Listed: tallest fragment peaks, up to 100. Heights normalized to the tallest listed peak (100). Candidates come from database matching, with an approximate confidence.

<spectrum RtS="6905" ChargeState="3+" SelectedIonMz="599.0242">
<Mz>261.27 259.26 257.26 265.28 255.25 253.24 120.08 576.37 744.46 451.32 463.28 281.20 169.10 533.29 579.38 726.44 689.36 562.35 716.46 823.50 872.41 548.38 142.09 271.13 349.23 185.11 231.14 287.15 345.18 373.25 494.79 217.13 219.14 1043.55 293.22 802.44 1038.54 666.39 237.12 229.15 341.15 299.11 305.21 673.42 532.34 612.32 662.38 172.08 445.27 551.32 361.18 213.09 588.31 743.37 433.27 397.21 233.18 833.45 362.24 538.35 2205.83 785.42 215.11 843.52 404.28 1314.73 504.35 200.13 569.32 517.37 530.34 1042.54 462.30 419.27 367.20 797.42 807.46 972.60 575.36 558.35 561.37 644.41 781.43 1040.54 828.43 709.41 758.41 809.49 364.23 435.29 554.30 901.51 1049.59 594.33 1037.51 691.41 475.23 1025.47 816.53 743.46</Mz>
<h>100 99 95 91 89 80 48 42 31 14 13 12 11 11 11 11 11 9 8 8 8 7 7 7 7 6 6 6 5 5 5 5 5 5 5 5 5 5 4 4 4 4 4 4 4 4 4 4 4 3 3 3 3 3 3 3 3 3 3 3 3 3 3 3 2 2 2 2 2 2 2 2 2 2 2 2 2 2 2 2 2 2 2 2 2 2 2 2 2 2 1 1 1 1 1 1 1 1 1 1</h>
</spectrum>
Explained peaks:
| m/z | ion |
|---|---|
| 451.32 | y1 +K(+304.21) |
| 579.38 | y2 +Q |
| 726.44 | y3 +F |
| 823.50 | y4 +P |
| 362.24 | b1 +(+304.21)-G |
| 463.28 | b2 +T |
| 576.37 | b3 +L |
| 673.42 | b4 +P |
| 744.46 | b5 +A |
| 843.52 | b6 +V |
| 561.37 | y2-H2O |
| 562.35 | y2-NH3 |
| 709.41 | y3-NH3 |
| 445.27 | b2-H2O |
| 558.35 | b3-H2O |
| 435.29 | a2 |
| 548.38 | a3 |
| 716.46 | a5 |
| 397.21 | PAVE internal |
| 120.08 | immonium F |
| 305.21 | whole tag |
Candidate peptides:
1. (+304.21)-GTLPAVEPFQK(+304.21)	0.99
Modified residues: a TMTpro tag on the N-terminus and a TMTpro tag on K11; Chemical formula: C71[13C]14H137N15[15N]4O22; Explained intensity: 22%; Backbone bonds with an ion: 10 of 10; Precursor neutral mass: 1794.051 Da

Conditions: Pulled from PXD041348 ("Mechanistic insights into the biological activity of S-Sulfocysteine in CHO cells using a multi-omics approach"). Source organism: Cricetulus griseus. Sample details: run type: fraction series; strain: CHO-K1 GS; material: cells; extract: tryptic peptides, high pH reversed-phase fraction; fraction: fraction 3. Digested with trypsin. Instrument of acquisition: timsTOF Pro.